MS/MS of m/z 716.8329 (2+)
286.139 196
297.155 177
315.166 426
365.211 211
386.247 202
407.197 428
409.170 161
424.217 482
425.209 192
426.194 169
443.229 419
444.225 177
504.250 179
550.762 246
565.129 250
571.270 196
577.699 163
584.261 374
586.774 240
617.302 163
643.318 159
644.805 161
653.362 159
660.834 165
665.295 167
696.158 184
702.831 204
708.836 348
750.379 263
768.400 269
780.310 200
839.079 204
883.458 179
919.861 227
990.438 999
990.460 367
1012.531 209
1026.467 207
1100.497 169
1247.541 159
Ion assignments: y(3) at 407.197, y(6) at 780.310, y(8) at 990.438, y(10) at 1247.541, b(3) at 315.166, b(4) at 443.229, b(6) at 653.362, b(7) at 768.400, b(9) at 1026.467, b(11)^2 at 643.318, y(9)-H2O at 1100.497, b(3)-H2O at 297.155, b(4)-H2O at 425.209, b(4)-NH3 at 426.194, b(7)-H2O at 750.379, internal PLDEE at 584.261
Rank 1: GKEQPLDEEMKE
Certainty: confident
Other possibilities: none
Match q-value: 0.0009
Source protein: Sodium/potassium-transporting ATPase subunit alpha-3 (Atp1a3, Q6PIC6)
Residues: 515-526

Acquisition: The analysed material came from Mus musculus. Sample conditions: material: cerebellum; extract: endogenous peptide extract. Digestion protocol: none (no protease). The instrument was timsTOF HT.